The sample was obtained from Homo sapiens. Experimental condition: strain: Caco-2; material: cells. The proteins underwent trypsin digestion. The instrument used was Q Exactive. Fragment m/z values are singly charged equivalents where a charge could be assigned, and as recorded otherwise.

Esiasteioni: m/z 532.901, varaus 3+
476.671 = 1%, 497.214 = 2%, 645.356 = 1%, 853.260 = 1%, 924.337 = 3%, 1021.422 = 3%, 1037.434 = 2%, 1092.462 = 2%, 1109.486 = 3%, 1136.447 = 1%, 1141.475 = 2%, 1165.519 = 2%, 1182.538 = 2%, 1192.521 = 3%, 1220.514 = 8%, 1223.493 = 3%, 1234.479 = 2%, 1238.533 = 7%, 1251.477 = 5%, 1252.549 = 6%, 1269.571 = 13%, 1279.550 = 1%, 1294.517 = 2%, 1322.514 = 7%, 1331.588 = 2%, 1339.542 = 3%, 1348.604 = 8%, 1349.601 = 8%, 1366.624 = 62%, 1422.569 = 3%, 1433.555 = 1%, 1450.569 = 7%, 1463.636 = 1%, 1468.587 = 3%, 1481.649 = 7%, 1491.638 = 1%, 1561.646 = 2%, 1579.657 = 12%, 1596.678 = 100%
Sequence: not identified
Observed mass: 1595.681 Da